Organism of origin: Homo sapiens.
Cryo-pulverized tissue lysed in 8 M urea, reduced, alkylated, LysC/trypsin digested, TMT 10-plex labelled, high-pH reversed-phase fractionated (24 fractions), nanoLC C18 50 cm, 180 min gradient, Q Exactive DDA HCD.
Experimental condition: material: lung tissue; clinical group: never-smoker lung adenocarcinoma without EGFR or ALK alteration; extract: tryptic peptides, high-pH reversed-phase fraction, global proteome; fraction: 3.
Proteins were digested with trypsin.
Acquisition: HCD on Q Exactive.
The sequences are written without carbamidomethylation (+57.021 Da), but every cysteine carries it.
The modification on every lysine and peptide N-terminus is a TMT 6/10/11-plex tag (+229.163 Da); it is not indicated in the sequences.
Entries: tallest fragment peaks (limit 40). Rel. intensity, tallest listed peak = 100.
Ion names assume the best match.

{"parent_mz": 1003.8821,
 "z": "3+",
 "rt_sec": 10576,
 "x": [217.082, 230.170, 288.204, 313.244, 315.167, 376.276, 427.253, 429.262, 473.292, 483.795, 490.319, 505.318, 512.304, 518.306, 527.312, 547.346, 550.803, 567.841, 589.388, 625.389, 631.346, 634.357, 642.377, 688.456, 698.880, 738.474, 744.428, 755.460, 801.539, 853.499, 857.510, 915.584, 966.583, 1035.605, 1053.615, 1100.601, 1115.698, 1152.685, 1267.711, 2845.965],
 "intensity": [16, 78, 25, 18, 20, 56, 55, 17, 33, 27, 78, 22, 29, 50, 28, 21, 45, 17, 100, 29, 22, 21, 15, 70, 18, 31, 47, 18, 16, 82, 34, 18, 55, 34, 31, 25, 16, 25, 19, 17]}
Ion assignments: 376.276: y1 +K; 505.318: y2 +E; 642.377: y3 +H; 755.460: y4 +L; 429.262: b2 +QA; 631.346: b4 +AM; 744.428: b5 +I; 857.510: b6 +L; 1100.601: b8 +NE; 230.170: whole tag
Top candidate: QAAMILNELVTGAAGLEVEDLHEK
How sure: 90%
Alternative assignments: none
Mods: only the fixed ones; Monoisotopic mass: 3008.6258 Da; Share of listed intensity explained: 24%; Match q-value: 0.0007; Species: Homo sapiens; Order not shown by the fragments: Q1-A2, A3-M4, N7-E8, L9-D20